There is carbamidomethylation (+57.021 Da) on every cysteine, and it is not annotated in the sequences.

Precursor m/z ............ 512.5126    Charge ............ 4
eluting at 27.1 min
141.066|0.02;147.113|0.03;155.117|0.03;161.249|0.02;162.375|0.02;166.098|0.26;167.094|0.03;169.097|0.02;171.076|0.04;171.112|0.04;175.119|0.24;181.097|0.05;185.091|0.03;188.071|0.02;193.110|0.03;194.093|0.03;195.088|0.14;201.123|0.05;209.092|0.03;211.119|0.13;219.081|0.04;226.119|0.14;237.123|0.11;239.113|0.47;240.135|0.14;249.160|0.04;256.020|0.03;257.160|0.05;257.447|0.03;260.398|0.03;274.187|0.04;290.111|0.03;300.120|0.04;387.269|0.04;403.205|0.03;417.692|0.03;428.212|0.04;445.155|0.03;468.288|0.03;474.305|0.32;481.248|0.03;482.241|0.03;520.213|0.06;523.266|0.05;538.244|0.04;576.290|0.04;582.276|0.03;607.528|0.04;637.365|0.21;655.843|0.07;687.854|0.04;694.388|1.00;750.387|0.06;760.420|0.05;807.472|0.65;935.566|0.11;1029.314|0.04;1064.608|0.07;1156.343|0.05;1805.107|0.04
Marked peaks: 171.112 [LG internal]; 175.119 [y1]; 185.091 [PS internal]; 201.123 [SL internal]; 211.119 [a2]; 239.113 [b2]; 257.160 [y2-NH3]; 274.187 [y2]; 300.120 [PSD internal]; 387.269 [y3]; 417.692 [b8-H2O^2]; 428.212 [PSDK internal]; 468.288 [y8^2]; 474.305 [y4]; 520.213 [b5-H2O]; 637.365 [y5]; 655.843 [y11^2]; 694.388 [y6]; 807.472 [y7]; 935.566 [y8]; 1064.608 [y9]
Proposed peptide: HTPSDKADMEKLGYSLVR
Assignment confidence: firm
Chemical formula: C88H143N25O29S | Monoisotopic mass: 2046.0204 Da | Bonds covered: 11 of 17 | Precursor neutral mass: 2046.021 Da | Order not fixed by the main ion series: H1-T2, P3-A7, D8-M9

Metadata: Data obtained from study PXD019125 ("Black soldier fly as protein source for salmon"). This one is from Salmo salar. Conditions of this sample: material: skin mucus; time: 7 weeks of feeding. Digested with trypsin. MS instrument: Q Exactive | fragmentation: HCD.